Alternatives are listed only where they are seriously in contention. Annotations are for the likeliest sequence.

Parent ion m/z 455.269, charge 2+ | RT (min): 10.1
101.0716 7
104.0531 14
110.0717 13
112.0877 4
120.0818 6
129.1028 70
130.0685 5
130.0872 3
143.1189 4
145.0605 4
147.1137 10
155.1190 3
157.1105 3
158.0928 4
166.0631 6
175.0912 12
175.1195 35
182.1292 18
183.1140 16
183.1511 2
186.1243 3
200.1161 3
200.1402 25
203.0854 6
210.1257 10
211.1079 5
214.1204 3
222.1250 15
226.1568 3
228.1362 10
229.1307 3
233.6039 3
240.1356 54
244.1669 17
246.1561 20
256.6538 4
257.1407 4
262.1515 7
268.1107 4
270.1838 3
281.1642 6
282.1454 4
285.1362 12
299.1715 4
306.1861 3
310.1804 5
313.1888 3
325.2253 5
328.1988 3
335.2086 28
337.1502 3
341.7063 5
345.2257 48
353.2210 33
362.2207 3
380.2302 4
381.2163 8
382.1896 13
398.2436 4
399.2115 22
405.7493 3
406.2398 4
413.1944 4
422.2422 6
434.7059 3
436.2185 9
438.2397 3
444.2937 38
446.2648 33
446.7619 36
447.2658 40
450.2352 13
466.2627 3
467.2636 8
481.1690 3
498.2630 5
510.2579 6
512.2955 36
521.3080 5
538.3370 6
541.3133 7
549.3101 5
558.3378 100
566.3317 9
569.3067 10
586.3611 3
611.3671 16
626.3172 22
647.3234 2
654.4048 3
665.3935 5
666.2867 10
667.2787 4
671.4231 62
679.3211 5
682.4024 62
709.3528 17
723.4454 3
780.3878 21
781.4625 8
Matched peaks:
m/z 101.0716: a1+
m/z 110.0717: imm(H)
m/z 112.0877: imm(R-NH3)
m/z 157.1105: y1-H2O+
m/z 158.0928: y1-NH3+
m/z 175.1195: y1+
m/z 200.1402: a2+
m/z 210.1257: b2-H2O+
m/z 211.1079: b2-NH3+
m/z 228.1362: b2+
m/z 256.6538: y4++
m/z 262.1515: y2+
m/z 270.1838: VAV internal
m/z 281.1642: b3-H2O+
m/z 282.1454: b3-NH3+
m/z 299.1715: b3+
m/z 306.1861: y5++
m/z 341.7063: y6++
m/z 380.2302: b4-H2O+
m/z 381.2163: b4-NH3+
m/z 382.1896: y3-NH3+
m/z 398.2436: b4+
m/z 399.2115: y3+
m/z 446.2648: prec-H2O++
m/z 446.7619: prec-NH3++
m/z 447.2658: prec-NH3++ M+1
m/z 512.2955: y4+
m/z 611.3671: y5+
m/z 682.4024: y6+
m/z 781.4625: y7+
Proposed peptide: QVAVLHSR
P(correct): 0.99
Modifications: none; Molecular formula: C39H68N14O11; Calculated mass: 908.5192 Da; Matched intensity: 33%; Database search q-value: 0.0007; From protein: Replication restart protein PriA (priA, A0A1M6BQB5); Location: 272-279; Precursor neutral mass: 908.523 Da; Residues whose order the peaks leave open: none

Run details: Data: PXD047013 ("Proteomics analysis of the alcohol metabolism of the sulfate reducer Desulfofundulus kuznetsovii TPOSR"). The sample analysed here came from Desulfofundulus sp. TPOSR. Recorded for this sample: strain: TPOSR (DSM 110707); genome: GCF_011393055.1; material: cells; treatment: lactate (20 mM) as electron donor; time: mid-exponential phase. Digestion: trypsin. Tandem mass spectra were obtained on Orbitrap Exploris 480 by means of HCD fragmentation.